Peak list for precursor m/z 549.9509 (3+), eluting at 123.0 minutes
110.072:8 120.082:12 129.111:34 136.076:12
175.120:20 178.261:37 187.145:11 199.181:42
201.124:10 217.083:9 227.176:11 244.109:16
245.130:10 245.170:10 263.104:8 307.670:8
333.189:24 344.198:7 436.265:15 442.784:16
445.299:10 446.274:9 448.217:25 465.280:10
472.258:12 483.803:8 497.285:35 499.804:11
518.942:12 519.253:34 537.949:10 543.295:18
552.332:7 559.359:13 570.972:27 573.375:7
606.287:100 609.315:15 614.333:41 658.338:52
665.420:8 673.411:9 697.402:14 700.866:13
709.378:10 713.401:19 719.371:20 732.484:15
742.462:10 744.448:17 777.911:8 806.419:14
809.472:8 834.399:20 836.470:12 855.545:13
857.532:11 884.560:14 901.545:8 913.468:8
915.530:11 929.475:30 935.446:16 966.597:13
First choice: PFVQAAVTDISADASR [0.99]
PTMs: none
Monoisotopic mass: 1646.8264 Da
Precursor error: +2.7 ppm
Share of listed intensity explained: 37%
Backbone bonds with an ion: 13 of 15
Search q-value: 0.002
Protein match: Hypothetical conserved protein (RHE_PD00079, Q8KL08)
Residues: 539-554
Species: Rhizobium etli
Observed mass: 1646.831 Da
Fragment ions: 120.082 is F immonium, 175.120 is y1, 245.130 is b2, 333.189 is y3, 344.198 is b3, 448.217 is y4, 472.258 is b4, 519.253 is y5, 543.295 is b5, 606.287 is y6, 614.333 is b6, 713.401 is b7, 719.371 is y7, 834.399 is y8, 929.475 is b9, 935.446 is y9

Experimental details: Sample from Rhizobium etli CFN 42. Recorded for this sample: strain: CFN42; material: bacteroids from root nodules; setting: symbiosis with Phaseolus vulgaris; time: 18 days post-inoculation. The digestion used trypsin. Fragmentation by HCD; spectra measured on LTQ.